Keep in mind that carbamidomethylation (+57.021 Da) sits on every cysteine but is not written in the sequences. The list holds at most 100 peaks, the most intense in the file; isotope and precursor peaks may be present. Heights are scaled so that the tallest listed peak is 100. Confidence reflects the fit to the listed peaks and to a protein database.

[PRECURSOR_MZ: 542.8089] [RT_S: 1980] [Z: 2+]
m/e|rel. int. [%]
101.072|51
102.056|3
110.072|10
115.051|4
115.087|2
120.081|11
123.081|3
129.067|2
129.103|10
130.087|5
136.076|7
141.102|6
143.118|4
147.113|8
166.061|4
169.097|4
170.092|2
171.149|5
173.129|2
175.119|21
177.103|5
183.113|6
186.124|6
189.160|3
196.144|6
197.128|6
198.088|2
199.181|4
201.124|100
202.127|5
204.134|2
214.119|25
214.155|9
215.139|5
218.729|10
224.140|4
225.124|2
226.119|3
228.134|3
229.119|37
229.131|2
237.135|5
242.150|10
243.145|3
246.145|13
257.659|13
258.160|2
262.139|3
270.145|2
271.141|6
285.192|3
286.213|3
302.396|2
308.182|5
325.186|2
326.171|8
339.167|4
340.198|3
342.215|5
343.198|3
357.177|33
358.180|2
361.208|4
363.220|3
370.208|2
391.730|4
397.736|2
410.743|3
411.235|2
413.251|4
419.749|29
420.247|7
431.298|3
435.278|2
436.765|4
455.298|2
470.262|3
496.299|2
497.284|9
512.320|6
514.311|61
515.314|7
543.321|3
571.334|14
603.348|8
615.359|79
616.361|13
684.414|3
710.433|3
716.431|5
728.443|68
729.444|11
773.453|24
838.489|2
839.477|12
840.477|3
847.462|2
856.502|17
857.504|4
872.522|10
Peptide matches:
  DLQITPK(gg)R (prob. 99%)
Mods: a diglycine remnant of ubiquitin on K7
Elemental formula: C46H81N15O15
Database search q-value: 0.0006
Observed mass: 1083.603 Da
Assigned peaks: [(175.119, "y1 +R"), (514.311, "y3 +PK(gg)"), (615.359, "y4 +T"), (308.182, "y4++"), (728.443, "y5 +I"), (856.502, "y6 +Q"), (229.119, "b2 +DL"), (357.177, "b3 +Q"), (470.262, "b4 +I"), (496.299, "y3-H2O"), (497.284, "y3-NH3"), (710.433, "y5-H2O"), (838.489, "y6-H2O"), (839.477, "y6-NH3"), (419.749, "y6-H2O++"), (339.167, "b3-H2O"), (201.124, "a2"), (197.128, "internal IT-H2O"), (214.155, "internal LQ-CO"), (215.139, "internal IT"), (242.150, "internal LQ"), (325.186, "internal QIT-H2O"), (340.198, "internal PK(gg)"), (343.198, "internal QIT"), (101.072, "Q immonium"), (202.127, "a2 isotope"), (358.180, "b3 isotope"), (420.247, "y6-H2O++ isotope"), (515.314, "y3 isotope"), (616.361, "y4 isotope"), (729.444, "y5 isotope"), (840.477, "y6-NH3 isotope"), (857.504, "y6 isotope")]

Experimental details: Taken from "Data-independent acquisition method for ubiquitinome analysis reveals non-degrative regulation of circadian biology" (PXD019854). This one is from Homo sapiens. Recorded for this sample: strain: U2OS; material: cells; treatment: MG132 (proteasome inhibitor); dose: 10 µM; time: 4 h; medium: DMEM with 10% fetal bovine serum; extract: diGly (K-ε-GG) antibody enrichment; fraction: pool P2. The sample was digested using trypsin. Run on Q Exactive, fragmented with HCD.